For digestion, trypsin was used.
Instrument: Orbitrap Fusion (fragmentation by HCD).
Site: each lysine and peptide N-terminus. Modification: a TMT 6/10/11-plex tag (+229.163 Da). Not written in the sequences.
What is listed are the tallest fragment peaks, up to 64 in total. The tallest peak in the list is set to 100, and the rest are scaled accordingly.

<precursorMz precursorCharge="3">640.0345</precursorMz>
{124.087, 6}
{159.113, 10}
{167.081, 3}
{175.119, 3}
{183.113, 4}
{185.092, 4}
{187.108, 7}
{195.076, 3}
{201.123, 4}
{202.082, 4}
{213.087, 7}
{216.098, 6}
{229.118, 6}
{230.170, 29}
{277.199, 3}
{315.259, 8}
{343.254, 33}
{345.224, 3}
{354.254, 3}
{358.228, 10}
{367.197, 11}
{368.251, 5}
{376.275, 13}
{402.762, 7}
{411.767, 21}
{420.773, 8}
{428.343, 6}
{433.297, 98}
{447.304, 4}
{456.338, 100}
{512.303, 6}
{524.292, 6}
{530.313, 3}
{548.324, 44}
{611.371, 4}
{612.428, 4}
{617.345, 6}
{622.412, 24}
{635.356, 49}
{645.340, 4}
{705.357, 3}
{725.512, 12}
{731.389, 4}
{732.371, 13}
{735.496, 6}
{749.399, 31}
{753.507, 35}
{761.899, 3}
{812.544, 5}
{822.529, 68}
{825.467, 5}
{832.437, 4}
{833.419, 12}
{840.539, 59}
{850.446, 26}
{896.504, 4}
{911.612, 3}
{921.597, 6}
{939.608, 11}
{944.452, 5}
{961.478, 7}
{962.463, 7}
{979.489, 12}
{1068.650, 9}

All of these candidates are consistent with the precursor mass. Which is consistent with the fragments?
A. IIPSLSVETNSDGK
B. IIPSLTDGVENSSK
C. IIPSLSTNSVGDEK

Choice A, IIPSLSVETNSDGK. Number of matched b and y ions: 13 for A, 4 for B and 5 for C.

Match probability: 99%
Matched peaks:
159.11 int(SV-CO)
167.08 int(PS-H2O)
183.11 int(SL-H2O)
185.09 int(PS)
187.11 int(SV)
201.12 int(SL)
202.08 int(NS)
216.10 int(TN)
229.12 int(VE)
230.17 cleaved tag
315.26 a1
343.25 b1
376.28 y1
428.34 a2
433.30 y2
456.34 b2
530.31 y3-H2O
548.32 y3
617.35 y4-H2O
622.41 b4-H2O
635.36 y4
725.51 a5
731.39 y5-H2O
732.37 y5-NH3
735.50 b5-H2O
749.40 y5
753.51 b5
812.54 a6
822.53 b6-H2O
832.44 y6-H2O
833.42 y6-NH3
840.54 b6
850.45 y6
911.61 a7
921.60 b7-H2O
939.61 b7
961.48 y7-H2O
962.46 y7-NH3
979.49 y7
1068.65 b8